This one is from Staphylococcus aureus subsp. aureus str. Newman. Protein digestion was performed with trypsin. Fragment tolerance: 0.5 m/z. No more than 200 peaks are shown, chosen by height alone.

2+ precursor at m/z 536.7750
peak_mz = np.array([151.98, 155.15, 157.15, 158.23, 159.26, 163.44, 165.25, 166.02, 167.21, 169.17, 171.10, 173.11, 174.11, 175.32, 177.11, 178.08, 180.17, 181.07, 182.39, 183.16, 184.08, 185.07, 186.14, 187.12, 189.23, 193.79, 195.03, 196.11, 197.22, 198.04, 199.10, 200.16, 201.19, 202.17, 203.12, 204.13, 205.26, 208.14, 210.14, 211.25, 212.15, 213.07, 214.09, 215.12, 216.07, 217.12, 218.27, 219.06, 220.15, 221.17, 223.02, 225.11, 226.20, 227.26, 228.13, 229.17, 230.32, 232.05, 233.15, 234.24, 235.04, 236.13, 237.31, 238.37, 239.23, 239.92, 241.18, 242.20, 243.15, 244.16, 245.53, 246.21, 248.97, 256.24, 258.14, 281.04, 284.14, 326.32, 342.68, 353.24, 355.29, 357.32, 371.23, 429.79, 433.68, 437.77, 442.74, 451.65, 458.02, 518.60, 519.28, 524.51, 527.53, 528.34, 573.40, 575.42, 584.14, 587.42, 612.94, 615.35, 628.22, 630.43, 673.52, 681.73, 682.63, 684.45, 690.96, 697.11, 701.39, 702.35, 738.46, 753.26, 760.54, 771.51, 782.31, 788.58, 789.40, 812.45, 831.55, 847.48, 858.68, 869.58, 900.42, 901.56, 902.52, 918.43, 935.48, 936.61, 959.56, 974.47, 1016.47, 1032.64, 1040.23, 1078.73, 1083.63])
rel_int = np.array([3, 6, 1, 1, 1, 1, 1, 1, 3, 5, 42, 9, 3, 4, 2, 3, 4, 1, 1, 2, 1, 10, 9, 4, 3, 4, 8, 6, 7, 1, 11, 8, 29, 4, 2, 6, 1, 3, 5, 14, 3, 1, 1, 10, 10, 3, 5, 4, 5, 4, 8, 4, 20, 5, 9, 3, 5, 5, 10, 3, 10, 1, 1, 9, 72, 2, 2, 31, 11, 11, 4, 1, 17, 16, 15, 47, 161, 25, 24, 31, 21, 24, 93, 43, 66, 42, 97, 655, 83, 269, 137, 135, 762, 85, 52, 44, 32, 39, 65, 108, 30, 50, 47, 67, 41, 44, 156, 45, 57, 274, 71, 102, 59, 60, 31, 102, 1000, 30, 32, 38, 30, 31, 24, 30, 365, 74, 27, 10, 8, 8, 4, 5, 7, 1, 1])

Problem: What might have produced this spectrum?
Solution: GLISSEEMAK[+8.0142] - 0.99

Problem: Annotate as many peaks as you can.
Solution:
357.32	y3
615.35	y5
702.35	y6
789.40	y7
902.52	y8
451.65	y8(2+)
171.10	b2
284.14	b3
371.23	b4
587.42	b6
847.48	b8
918.43	b9
442.74	y8-H2O(2+)
353.24	b4-H2O
900.42	b9-H2O
527.53	parent-H2O(2+)

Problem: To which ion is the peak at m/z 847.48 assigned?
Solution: It is b8 at m/z 847.48: the first 8 residues (GLISSEEM), charge 1+.

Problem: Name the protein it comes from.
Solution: Ferrichrome ABC transporter lipoprotein (NWMN_2078, A0A0H3K9U6), residues 307 to 316.